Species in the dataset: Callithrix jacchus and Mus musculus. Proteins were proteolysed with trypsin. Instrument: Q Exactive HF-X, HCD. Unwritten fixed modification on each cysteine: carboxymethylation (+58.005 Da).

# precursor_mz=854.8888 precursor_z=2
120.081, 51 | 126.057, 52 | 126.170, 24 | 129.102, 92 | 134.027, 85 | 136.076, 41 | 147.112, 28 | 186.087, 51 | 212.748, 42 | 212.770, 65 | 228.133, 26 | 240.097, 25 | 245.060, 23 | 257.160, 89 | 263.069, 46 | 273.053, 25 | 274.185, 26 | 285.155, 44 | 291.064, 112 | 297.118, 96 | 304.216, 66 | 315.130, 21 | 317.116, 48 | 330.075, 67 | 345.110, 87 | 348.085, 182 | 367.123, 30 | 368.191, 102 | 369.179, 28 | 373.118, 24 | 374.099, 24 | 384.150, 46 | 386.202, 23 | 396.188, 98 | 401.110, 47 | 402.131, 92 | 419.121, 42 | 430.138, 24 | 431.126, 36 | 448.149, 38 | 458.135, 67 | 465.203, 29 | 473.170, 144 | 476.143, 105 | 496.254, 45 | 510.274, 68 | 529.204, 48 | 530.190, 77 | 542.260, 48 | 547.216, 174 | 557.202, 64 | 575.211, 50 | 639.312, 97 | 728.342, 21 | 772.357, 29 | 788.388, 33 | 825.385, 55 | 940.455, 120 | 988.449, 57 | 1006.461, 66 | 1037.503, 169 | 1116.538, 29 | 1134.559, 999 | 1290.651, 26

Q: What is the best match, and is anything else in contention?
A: CEGAGVPPPAFEWYK - 0.99

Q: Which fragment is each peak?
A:
ion	m/z
F immonium	120.081
y1-H2O	129.102
a1	134.027
Y immonium	136.076
y1	147.112
int GAG	186.087
int AGV	228.133
a2	263.069
b2-H2O	273.053
int GAGV	285.155
b2	291.064
int EGAG	315.130
b3-H2O	330.075
b3	348.085
b4-H2O	401.110
b4	419.121
a5	448.149
b5-H2O	458.135
b5	476.143
y3	496.254
int PPAFE	542.260
a6	547.216
b6-H2O	557.202
b6	575.211
int PPPAFE	639.312
int PPAFEW	728.342
y5	772.357
y6-H2O	825.385
y7	940.455
y8	1037.503
y9-H2O	1116.538
y9	1134.559
y11	1290.651